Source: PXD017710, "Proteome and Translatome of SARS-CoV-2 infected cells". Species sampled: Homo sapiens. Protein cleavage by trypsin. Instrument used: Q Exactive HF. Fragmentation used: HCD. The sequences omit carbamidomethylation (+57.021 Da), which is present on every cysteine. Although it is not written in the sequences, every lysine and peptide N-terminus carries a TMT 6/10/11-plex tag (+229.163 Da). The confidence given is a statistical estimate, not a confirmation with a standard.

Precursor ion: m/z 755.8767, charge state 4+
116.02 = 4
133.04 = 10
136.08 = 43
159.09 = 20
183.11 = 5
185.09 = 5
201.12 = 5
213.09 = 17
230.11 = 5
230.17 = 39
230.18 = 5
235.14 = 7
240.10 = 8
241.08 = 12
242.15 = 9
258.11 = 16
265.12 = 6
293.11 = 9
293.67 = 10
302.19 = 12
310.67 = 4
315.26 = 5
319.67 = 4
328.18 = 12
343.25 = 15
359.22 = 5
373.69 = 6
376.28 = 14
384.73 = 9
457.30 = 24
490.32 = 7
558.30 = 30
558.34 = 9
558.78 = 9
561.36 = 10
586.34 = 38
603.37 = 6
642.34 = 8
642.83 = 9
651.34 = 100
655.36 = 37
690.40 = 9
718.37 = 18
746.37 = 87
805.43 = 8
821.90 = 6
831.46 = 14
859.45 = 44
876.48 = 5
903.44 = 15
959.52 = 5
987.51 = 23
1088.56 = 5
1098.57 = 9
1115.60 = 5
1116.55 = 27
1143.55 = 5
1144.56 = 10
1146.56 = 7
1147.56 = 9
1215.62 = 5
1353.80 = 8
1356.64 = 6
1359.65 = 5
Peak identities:
ion	m/z
y1	376.28
y2	490.32
y3	561.36
y4	690.40
y5	805.43
y8	1115.60
y8++	558.30
y9++	651.34
y12++	821.90
y13++	903.44
b1	343.25
b2	457.30
b3	586.34
b4	746.37
b5	859.45
b6	987.51
b7	1116.55
b8	1215.62
y8-NH3	1098.57
y9-H2O++	642.34
y9-NH3++	642.83
a1	315.26
a3	558.34
a4	718.37
a5	831.46
a6	959.52
a7	1088.56
internal PD-CO	185.09
internal PD	213.09
internal QE-CO	230.11
internal QE-H2O	240.10
internal LQ	242.15
internal QE	258.11
internal YE-CO	265.12
internal YE	293.11
imm. C(cam)	133.04
imm. Y	136.08
imm. W	159.09
tag ion	230.17
Likeliest peptide: LNECLQEVYEPDWPGRDEANK (very strong, 99%)
Modified residues: only the fixed ones
Molecular formula: C126[13C]8H204N32[15N]2O43S
Error: +0.8 ppm
Explained intensity: 78%
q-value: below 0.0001
Organism: Homo sapiens
Measured neutral mass: 3019.478 Da
Residues whose order the peaks leave open: E10-D12, P14-R16